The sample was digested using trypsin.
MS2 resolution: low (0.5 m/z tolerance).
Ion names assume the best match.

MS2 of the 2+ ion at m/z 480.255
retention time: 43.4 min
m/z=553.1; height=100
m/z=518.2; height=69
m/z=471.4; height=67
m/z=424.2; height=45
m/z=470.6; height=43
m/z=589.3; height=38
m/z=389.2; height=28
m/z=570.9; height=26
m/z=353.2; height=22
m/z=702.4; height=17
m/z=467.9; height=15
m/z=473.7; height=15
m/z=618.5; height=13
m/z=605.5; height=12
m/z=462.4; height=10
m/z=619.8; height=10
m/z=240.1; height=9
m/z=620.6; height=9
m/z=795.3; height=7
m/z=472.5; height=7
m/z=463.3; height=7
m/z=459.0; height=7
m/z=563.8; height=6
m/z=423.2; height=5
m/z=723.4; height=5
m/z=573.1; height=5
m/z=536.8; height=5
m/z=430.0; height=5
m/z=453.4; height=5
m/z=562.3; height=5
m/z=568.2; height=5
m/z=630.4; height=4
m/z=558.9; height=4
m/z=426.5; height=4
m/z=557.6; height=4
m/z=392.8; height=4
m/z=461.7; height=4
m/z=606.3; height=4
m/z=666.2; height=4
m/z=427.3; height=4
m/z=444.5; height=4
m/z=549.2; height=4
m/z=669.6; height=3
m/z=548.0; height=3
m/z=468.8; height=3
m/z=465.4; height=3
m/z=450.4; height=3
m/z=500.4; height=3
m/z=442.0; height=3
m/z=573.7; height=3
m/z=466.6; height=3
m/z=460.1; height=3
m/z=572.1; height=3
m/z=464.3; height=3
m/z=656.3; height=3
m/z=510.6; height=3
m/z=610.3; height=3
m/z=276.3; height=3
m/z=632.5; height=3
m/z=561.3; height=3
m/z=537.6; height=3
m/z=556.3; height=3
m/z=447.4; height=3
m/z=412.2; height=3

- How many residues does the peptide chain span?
  8 residues in total.

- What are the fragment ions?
  240.1: b2-H2O
353.2: b3-H2O
389.2: y3
424.2: b4-H2O
471.4: precursor-H2O^2
518.2: y4
589.3: y5
702.4: y6
795.3: b7-H2O

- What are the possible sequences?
  1. EQLAELEK: very strong, 98%